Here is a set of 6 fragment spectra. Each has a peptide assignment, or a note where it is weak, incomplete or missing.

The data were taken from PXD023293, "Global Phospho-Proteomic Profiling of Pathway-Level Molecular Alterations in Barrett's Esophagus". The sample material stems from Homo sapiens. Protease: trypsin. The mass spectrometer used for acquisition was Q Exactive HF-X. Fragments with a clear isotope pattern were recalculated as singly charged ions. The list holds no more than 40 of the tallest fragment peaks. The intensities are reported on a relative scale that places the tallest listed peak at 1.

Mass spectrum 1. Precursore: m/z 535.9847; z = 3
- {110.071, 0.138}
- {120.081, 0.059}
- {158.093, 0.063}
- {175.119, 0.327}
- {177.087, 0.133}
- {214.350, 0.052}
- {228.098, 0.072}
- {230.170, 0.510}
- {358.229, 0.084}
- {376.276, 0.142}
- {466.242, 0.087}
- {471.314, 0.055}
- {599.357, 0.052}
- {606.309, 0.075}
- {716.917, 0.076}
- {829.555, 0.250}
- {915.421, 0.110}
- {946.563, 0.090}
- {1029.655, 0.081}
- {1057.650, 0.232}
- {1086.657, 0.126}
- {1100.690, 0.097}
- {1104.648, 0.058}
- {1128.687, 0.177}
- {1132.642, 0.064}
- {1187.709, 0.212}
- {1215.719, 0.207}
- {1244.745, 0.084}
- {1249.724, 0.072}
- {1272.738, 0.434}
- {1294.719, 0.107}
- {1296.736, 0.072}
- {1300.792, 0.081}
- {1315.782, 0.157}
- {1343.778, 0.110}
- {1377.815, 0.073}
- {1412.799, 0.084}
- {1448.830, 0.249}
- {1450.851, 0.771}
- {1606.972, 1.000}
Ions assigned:
* 175.12 = y1 +R
* 358.23 = b1 +(+229.16)-Q
* 471.31 = b2 +L
* 1086.66 = b5 +EK(+229.16)E
* 1187.71 = b6 +T
* 1300.79 = b7 +L
* 158.09 = y1-NH3
* 230.17 = tag ion
Hits:
1. (+229.16)-QLEK(+229.16)ETLMR, good
PTMs: a TMT 6/10/11-plex tag on the N-terminus and a TMT 6/10/11-plex tag on K4
Elemental formula: C64[13C]8H126N16[15N]2O20S
Error: -0.2 ppm
Intensity explained: 21%
Precursor neutral mass: 1604.932 Da
Order not shown by the fragments: E3-E5

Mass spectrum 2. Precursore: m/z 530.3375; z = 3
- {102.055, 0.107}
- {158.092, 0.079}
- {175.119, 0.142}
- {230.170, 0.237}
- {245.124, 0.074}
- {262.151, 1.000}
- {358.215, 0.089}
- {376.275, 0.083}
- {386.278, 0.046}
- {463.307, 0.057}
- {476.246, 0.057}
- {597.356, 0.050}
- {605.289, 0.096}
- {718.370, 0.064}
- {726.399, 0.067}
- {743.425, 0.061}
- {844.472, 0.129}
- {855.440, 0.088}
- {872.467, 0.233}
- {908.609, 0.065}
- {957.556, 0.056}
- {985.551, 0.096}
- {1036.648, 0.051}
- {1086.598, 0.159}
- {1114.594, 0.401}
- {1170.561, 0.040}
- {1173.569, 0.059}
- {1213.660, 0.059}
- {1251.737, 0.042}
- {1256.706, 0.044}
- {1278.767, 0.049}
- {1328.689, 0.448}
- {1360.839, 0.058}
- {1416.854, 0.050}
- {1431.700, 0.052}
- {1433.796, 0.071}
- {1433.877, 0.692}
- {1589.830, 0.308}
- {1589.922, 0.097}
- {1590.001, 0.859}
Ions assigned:
* 376.28 = y1 +K(+229.16)
* 102.06 = imm(E)
* 230.17 = tag ion
Hits:
1. (+229.16)-ENAAQLK(+229.16)K(+229.16), tentative
Precursor neutral mass: 1587.991 Da

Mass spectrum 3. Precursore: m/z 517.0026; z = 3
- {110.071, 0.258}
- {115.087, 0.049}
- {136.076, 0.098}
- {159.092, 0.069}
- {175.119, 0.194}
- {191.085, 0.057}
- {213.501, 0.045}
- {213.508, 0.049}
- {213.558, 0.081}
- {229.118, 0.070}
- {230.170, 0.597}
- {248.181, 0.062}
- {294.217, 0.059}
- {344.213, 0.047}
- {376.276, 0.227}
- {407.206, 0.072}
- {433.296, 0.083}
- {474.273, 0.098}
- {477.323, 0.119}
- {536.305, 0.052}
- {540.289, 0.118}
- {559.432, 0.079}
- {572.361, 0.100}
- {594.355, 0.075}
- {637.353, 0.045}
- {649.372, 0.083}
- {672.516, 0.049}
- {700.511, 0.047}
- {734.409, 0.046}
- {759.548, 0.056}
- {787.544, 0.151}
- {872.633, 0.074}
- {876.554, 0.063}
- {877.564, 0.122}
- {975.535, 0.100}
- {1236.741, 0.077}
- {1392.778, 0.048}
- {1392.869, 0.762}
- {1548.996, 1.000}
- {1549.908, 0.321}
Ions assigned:
* 376.28 = y1 +K(+229.16)
* 433.30 = y2 +G
* 649.37 = y4 +SE
* 294.22 = b1^2 +(+229.16)-K(+229.16)
* 700.51 = b2 +L
* 787.54 = b3 +S
* 559.43 = a1
* 672.52 = a2
* 759.55 = a3
* 1549.00 = precursor
* 230.17 = tag ion
Hits:
1. (+229.16)-K(+229.16)LSLSEGK(+229.16), good
PTMs: a TMT 6/10/11-plex tag on the N-terminus, a TMT 6/10/11-plex tag on K1 and a TMT 6/10/11-plex tag on K8
Elemental formula: C61[13C]12H128N13[15N]3O19
Error: +0.3 ppm
Intensity explained: 42%
Precursor neutral mass: 1547.986 Da
Order not shown by the fragments: S5-E6

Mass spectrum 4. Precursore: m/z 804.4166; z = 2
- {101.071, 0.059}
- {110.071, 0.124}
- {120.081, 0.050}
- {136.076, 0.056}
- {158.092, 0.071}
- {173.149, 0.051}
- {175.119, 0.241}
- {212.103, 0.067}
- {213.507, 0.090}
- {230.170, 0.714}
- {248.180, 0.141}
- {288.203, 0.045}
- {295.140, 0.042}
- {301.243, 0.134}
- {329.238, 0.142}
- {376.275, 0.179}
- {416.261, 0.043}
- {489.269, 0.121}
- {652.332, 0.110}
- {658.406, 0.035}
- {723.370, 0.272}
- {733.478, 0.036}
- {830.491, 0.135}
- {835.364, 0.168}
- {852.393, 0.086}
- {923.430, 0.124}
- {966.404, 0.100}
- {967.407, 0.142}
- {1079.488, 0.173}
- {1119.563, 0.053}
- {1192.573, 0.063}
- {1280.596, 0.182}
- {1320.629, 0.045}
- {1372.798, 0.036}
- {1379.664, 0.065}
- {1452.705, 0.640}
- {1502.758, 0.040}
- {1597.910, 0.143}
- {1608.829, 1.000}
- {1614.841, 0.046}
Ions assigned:
* 175.12 = y1 +R
* 288.20 = y2 +L
* 416.26 = y3 +Q
* 830.49 = y7
* 1119.56 = y9 +C(+57.02)E
* 329.24 = b1 +(+229.16)-V
* 489.27 = b2 +C(+57.02)
* 835.36 = b5 +C(+57.02)EG
* 966.40 = b6 +M
* 1079.49 = b7 +L
* 1192.57 = b8 +I
* 1320.63 = b9 +Q
* 158.09 = y1-NH3
* 301.24 = a1
* 101.07 = imm(Q)
* 230.17 = tag ion
Hits:
1. (+229.16)-VC(+57.02)C(+57.02)EGMLIQLR, firm
PTMs: a TMT 6/10/11-plex tag on the N-terminus, carbamidomethylation on C2 and carbamidomethylation on C3
Elemental formula: C64[13C]4H119N18[15N]O19S3
Error: -0.6 ppm
Intensity explained: 38%
Precursor neutral mass: 1606.819 Da
Order not shown by the fragments: C3-E4

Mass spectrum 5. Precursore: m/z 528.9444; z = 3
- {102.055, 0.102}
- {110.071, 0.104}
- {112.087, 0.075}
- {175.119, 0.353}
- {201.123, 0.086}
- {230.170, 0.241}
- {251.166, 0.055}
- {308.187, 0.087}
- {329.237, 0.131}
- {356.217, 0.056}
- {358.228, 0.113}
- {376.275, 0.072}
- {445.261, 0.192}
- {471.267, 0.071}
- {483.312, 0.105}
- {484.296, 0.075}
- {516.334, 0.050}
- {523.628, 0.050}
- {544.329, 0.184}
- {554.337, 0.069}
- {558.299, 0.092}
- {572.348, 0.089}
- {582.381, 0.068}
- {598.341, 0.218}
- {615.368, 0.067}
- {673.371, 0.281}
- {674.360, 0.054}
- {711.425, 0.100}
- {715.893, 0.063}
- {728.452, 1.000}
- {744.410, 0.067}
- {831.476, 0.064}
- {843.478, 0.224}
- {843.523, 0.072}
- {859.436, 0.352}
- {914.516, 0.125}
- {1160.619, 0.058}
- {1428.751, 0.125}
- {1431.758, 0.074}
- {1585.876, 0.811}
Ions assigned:
* 175.12 = y1 +R
* 471.27 = y4 +PAQ
* 558.30 = y5 +S
* 329.24 = b1 +(+229.16)-V
* 483.31 = b3 +PG
* 582.38 = b4 +V
* 711.43 = b5 +E
* 102.06 = imm(E)
* 112.09 = imm(R-NH3)
* 230.17 = tag ion
Hits:
1. (+229.16)-VPGVENSDSPAQR, good
PTMs: a TMT 6/10/11-plex tag on the N-terminus
Elemental formula: C63[13C]4H110N19[15N]O24
Error: +0.5 ppm
Intensity explained: 21%
Precursor neutral mass: 1583.811 Da
Order not shown by the fragments: P2-G3, N6-D8, P10-Q12

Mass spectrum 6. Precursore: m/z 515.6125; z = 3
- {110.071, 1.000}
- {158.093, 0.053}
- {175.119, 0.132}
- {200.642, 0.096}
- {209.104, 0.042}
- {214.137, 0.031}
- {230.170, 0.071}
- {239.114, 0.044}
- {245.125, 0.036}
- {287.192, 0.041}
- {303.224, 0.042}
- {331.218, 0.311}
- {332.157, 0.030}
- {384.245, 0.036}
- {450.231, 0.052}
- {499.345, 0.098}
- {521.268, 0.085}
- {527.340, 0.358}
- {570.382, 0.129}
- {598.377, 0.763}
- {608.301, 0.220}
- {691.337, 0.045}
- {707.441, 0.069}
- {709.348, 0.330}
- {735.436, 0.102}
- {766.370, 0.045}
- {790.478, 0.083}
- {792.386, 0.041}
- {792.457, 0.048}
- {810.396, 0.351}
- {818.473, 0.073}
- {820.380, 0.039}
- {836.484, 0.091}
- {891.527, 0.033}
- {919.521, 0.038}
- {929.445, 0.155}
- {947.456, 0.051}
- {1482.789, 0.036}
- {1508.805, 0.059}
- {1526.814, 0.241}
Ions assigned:
* 175.12 = y1 +R
* 450.23 = y4 +TSS
* 521.27 = y5 +A
* 608.30 = y6 +S
* 709.35 = y7 +T
* 810.40 = y8 +T
* 947.46 = y9 +H
* 331.22 = b1 +(+229.16)-T
* 527.34 = b3 +PV
* 598.38 = b4 +A
* 735.44 = b5 +H
* 836.48 = b6 +T
* 158.09 = y1-NH3
* 245.13 = y2-NH3
* 332.16 = y3-NH3
* 691.34 = y7-H2O
* 792.39 = y8-H2O
* 929.45 = y9-H2O
* 818.47 = b6-H2O
* 919.52 = b7-H2O
* 303.22 = a1
* 499.35 = a3
* 570.38 = a4
* 707.44 = a5
* 209.10 = int. AH
* 239.11 = int. HT
* 110.07 = imm(H)
* 230.17 = tag ion
Hits:
1. (+229.16)-TPVAHTTSATSSR, firm
PTMs: a TMT 6/10/11-plex tag on the N-terminus
Elemental formula: C61[13C]4H110N19[15N]O23
Error: -0.0 ppm
Intensity explained: 86%
Precursor neutral mass: 1543.816 Da
Order not shown by the fragments: P2-V3, T10-S12